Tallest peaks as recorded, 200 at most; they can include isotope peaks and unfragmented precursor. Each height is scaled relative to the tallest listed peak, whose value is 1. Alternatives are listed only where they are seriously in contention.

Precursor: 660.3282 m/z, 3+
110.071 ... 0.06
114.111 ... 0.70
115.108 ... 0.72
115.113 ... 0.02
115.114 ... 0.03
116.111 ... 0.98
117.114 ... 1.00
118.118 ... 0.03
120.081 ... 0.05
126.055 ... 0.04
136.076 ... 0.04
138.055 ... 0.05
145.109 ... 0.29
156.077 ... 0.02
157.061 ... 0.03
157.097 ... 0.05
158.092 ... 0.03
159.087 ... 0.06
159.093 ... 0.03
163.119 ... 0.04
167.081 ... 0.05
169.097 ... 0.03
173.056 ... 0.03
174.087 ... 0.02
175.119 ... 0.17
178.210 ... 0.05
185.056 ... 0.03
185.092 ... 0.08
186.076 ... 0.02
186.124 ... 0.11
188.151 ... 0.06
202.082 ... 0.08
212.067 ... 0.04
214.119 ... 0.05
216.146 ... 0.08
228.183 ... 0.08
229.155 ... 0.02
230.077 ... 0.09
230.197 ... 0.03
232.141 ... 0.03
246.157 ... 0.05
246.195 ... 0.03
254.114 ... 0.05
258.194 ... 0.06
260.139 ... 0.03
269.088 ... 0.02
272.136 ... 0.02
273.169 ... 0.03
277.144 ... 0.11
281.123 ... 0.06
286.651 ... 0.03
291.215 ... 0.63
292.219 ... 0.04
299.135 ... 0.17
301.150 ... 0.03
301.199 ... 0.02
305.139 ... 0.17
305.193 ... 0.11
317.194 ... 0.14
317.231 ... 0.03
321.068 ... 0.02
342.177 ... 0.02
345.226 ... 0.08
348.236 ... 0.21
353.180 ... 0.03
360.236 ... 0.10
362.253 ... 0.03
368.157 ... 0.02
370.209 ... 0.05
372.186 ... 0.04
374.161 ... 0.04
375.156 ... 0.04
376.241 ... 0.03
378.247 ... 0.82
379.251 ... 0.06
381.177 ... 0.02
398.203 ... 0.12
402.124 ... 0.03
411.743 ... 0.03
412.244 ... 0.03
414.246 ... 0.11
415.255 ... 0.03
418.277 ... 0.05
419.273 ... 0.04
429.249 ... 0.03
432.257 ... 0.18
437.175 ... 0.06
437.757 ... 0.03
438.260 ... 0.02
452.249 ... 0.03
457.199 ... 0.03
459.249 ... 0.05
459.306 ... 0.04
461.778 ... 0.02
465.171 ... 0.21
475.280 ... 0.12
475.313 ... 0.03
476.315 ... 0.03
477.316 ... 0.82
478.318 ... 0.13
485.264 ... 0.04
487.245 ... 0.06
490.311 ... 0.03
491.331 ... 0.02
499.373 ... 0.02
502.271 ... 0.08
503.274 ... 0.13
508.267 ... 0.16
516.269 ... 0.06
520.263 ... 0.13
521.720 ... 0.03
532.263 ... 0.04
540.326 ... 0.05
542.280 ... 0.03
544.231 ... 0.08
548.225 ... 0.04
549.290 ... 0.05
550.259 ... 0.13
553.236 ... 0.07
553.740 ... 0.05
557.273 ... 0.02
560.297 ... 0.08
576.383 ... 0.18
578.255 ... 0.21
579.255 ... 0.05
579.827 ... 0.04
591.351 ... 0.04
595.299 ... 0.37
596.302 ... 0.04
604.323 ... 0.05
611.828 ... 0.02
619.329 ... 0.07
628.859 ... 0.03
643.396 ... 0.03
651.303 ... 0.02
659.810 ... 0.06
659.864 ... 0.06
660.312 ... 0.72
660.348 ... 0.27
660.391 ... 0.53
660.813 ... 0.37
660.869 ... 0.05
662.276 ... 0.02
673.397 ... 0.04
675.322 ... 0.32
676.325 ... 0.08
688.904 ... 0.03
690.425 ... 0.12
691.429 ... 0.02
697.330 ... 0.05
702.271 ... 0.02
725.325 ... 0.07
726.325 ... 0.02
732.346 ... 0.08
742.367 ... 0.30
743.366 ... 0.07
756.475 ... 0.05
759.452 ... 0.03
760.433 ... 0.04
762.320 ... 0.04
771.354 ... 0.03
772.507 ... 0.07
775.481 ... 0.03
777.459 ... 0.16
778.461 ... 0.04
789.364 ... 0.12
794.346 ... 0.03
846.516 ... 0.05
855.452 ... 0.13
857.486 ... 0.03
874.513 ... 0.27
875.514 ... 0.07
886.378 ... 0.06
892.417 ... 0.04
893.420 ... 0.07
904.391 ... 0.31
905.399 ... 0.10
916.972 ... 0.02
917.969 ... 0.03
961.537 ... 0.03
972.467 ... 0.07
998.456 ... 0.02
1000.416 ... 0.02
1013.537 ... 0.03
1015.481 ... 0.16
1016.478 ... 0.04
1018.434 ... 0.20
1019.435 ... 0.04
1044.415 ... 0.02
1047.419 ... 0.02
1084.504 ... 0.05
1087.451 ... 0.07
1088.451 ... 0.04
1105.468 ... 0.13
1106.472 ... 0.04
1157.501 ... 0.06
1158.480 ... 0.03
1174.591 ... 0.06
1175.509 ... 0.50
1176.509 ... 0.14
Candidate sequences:
* (itraq4)-ATWGDGGDNSPSNVVSK(itraq4) (99%)
Molecular formula: C78[13C]6H131N23[15N]2O30; Theoretical neutral mass: 1977.9636 Da; Share of listed intensity explained: 53%; Bonds covered: 16 of 16; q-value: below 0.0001; Protein: Synaptosomal-associated protein 23 (Snap23, O09044); Protein positions: 101-117; Measured neutral mass: 1977.963 Da; Residues the ladder does not order: none
Fragment matches: [(114.111, "tag reporter"), (115.108, "tag reporter"), (115.113, "tag reporter"), (115.114, "tag reporter"), (116.111, "tag reporter"), (117.114, "tag reporter"), (118.118, "tag reporter 13C"), (145.109, "whole tag"), (157.097, "int SP-CO"), (159.093, "immonium W"), (167.081, "int SP-H2O"), (173.056, "int GD"), (174.087, "int NS-CO"), (185.092, "int SP"), (186.124, "int NV-CO"), (188.151, "a1"), (202.082, "int NS"), (214.119, "int NV"), (216.146, "b1"), (230.077, "int DN"), (281.123, "int NSP-H2O"), (291.215, "y1"), (292.219, "y1 13C"), (299.135, "int NSP"), (301.150, "int SNV"), (317.194, "b2"), (360.236, "y2-H2O"), (378.247, "y2"), (379.251, "y2 13C"), (398.203, "int PSNV"), (429.249, "y7-NH3 2+"), (437.757, "y7 2+"), (438.260, "y7 2+ 13C"), (459.306, "y3-H2O"), (475.280, "a3"), (477.316, "y3"), (478.318, "y3 13C"), (485.264, "b3-H2O"), (503.274, "b3"), (542.280, "b4-H2O"), (560.297, "b4"), (576.383, "y4"), (673.397, "y5-NH3"), (675.322, "b5"), (676.325, "b5 13C"), (690.425, "y5"), (691.429, "y5 13C"), (732.346, "b6"), (759.452, "y6-H2O"), (760.433, "y6-NH3"), (771.354, "b7-H2O"), (777.459, "y6"), (778.461, "y6 13C"), (789.364, "b7"), (857.486, "y7-NH3"), (874.513, "y7"), (875.514, "y7 13C"), (886.378, "b8-H2O"), (904.391, "b8"), (905.399, "b8 13C"), (961.537, "y8"), (1000.416, "b9-H2O"), (1018.434, "b9"), (1019.435, "b9 13C"), (1087.451, "b10-H2O"), (1088.451, "b10-H2O 13C"), (1105.468, "b10"), (1106.472, "b10 13C")]

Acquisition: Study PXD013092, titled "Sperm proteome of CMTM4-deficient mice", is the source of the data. Taxonomy: Mus musculus. The peptides come from proteins digested with trypsin. Acquisition instrument: Q Exactive.